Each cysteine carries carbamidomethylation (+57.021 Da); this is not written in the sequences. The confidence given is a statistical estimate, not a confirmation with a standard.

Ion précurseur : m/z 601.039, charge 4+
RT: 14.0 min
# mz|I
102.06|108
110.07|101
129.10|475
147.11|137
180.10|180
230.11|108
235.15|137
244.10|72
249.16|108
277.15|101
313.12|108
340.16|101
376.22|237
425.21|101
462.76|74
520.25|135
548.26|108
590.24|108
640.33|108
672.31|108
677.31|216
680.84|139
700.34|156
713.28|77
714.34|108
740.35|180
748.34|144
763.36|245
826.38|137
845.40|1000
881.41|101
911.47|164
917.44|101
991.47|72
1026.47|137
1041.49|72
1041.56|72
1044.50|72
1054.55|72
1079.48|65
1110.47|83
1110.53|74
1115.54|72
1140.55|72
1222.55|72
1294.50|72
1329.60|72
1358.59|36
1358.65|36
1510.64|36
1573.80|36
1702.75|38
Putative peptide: LM[Oxidation]ELHGEGGTSSAAAKPAEGDTGAK - secure, 99%
PTMs: oxidation on M2
Monoisotopic mass: 2400.1227 Da
Cleavages seen: 12 of 24
Observed mass: 2400.127 Da
Identified fragments:
mz,ion
147.11,y1
376.22,y4
548.26,y6
677.31,y7
748.34,y8
845.40,y9
425.21,y14 3+
680.84,y15 2+
881.41,y20 2+
714.34,y23 3+
763.36,y24 3+
826.38,b7
129.10,y1-H2O
180.10,y4-NH3 2+
340.16,b6-H2O 2+
1110.47,b11-H2O
102.06,imm E
110.07,imm H

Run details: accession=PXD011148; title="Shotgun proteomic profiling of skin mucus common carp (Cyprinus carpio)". Taxonomy: Cyprinus carpio. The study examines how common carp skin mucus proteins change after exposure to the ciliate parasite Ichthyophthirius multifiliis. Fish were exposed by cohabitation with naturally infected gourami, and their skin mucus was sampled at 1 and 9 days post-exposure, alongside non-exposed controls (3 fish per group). The sample: material: skin mucus; treatment: Ichthyophthirius multifiliis exposure by cohabitation; time: 9 days post-exposure; group: exposed 9 days. enzyme=trypsin. Instrument used: TripleTOF 5600.